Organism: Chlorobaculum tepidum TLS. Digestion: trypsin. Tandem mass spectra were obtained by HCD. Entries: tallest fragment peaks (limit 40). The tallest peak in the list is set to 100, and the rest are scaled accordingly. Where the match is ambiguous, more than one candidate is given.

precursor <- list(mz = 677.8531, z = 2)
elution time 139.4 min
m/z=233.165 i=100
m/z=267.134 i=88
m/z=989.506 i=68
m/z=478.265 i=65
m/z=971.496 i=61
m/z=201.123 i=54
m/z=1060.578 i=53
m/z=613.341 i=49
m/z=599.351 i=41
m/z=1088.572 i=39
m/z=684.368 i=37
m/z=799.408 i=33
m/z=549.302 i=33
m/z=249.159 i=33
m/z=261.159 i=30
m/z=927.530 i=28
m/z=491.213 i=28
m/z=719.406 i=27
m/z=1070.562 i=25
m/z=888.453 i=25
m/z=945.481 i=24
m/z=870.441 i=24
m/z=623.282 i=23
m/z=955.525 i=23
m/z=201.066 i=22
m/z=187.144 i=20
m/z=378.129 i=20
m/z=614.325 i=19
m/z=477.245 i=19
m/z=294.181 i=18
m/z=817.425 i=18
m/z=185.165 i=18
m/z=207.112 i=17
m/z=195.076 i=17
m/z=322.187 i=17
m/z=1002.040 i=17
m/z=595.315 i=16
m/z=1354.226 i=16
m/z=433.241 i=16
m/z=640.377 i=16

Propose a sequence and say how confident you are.
LRSELW(+31.99)ATVTF
Probability: 90%

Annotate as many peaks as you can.
| m/z | ion |
|---|---|
| 267.134 | y(2)+ |
| 599.351 | b(5)+ |
| 817.425 | b(6)+ |
| 888.453 | b(7)+ |
| 989.506 | b(8)+ |
| 1088.572 | b(9)+ |
| 595.315 | b(10)++ |
| 799.408 | b(6)-H2O+ |
| 870.441 | b(7)-H2O+ |
| 971.496 | b(8)-H2O+ |
| 1070.562 | b(9)-H2O+ |
| 1060.578 | a(9)+ |

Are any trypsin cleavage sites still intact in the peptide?
It contains 1, located after R2.

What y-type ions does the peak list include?
y2.